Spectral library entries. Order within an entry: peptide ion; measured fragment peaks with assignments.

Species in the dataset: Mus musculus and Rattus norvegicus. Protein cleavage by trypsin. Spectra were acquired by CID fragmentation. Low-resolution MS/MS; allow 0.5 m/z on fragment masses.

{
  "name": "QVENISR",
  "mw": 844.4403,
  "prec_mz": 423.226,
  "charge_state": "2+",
  "MZ": [129.0,157.1,173.1,175.1,183.1,185.0,187.1,200.1,210.1,213.1,228.1,238.0,256.1,262.1,295.5,303.2,311.2,312.2,313.8,317.1,321.2,322.2,329.1,331.2,339.1,344.5,352.2,355.5,357.2,358.3,359.2,360.4,361.4,365.2,366.3,369.5,370.7,373.1,374.8,376.2,378.1,378.8,379.7,381.7,382.9,384.8,387.1,388.2,389.3,390.2,391.8,393.0,395.4,396.5,399.7,434.3,442.2,452.3,454.0,470.2,471.1,472.1,489.2,492.1,514.3,515.1,520.4,525.1,526.1,528.0,528.8,529.5,531.3,534.1,538.1,543.2,544.1,546.3,548.5,549.7,560.8,568.5,572.3,584.5,585.5,590.3,600.2,601.3,603.9,604.9,615.3,618.3,619.0,625.7,632.4,633.4,643.3,661.3,663.3,740.4],
  "ab": [0.029,0.231,0.034,0.047,0.031,0.350,0.035,0.162,0.033,0.043,0.129,0.164,0.268,0.081,0.031,0.156,0.029,0.031,0.028,0.032,0.029,0.217,0.049,0.083,0.118,0.030,0.033,0.033,0.135,0.037,0.067,0.028,0.038,0.029,0.048,0.042,0.416,0.027,0.044,0.404,0.043,0.028,0.887,0.040,0.035,0.059,0.077,0.054,0.048,0.061,0.044,0.042,0.030,0.156,0.032,0.031,0.027,0.142,0.033,0.078,0.036,0.039,0.731,0.060,0.028,0.028,0.032,0.033,0.026,0.030,0.091,0.032,0.132,0.031,0.031,0.045,0.058,0.050,0.052,0.028,0.027,0.029,0.038,0.034,0.079,1.000,0.081,0.035,0.045,0.055,0.029,0.487,0.026,0.027,0.120,0.045,0.223,0.953,0.035,0.030],
  "assignment": ["","y1-H2O","","y1","","","","a2","b2-H2O","","b2","","","y2","","","","","","","","","","","b3-H2O","","","","b3","b3 13C","","","","","","","","","","","","","","","","","","","","","","","","","","","","","","","","","y4","","","","","","","","","","","","","","","","","","","","","","","","y5-H2O","","","","","y5","","","","","a6","","",""]
}
Confidence: high